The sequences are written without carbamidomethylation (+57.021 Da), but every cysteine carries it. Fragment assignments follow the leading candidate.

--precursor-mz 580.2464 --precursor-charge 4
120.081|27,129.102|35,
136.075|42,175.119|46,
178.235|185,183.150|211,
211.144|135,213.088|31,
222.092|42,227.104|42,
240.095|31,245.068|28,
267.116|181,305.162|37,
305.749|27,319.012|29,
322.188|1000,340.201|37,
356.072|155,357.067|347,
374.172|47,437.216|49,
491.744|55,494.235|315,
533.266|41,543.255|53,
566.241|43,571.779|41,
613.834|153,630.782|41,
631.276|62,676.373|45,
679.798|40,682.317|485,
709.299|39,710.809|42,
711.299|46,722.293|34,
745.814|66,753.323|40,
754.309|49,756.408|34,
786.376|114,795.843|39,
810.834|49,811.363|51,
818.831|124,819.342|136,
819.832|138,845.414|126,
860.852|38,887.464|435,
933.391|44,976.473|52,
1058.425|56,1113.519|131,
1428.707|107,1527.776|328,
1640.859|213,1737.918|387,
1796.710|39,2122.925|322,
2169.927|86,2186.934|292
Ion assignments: 175.119 [y1 +R], 322.188 [y2 +F], 437.216 [y3 +D], 494.235 [y4 +G], 682.317 [y6 +TS], 811.363 [y7 +E], 1058.425 [y9 +CS], 2186.934 [y18], 566.241 [b4], 976.473 [b8], 1113.519 [b9 +H], 630.782 [b10 2+ +M(ox)], 754.309 [b12 2+ +CS], 818.831 [b13 2+ +E], 305.162 [y2-NH3], 819.342 [y14-H2O 2+], 819.832 [y14-NH3 2+], 2122.925 [y18-CH4SO], 2169.927 [y18-NH3], 860.852 [b14-NH3 2+], 267.116 [a2], 183.150 [internal PL-CO], 211.144 [internal PL], 120.081 [imm F], 136.075 [imm Y]
Candidates:
* MYDRPLAEHM(ox)CSETSGDFR 99%
Mods: oxidation on M10
Elemental formula: C95H144N28O34S3
Share of listed intensity explained: 52%
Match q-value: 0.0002
Organism: Trichoplusia ni
Measured neutral mass: 2316.956 Da

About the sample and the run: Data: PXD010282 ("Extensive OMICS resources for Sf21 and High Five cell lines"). Species listed for the study: Spodoptera frugiperda and Trichoplusia ni. Experimental condition: strain: High Five; material: cells; extract: tryptic peptides, high pH reversed-phase prefractionated; method: MaxQuant Andromeda peak list, HCD FTMS. Cleavage enzyme: trypsin. Peaks come from MaxQuant's processed lists, in which most multiply charged fragments are given as 1+.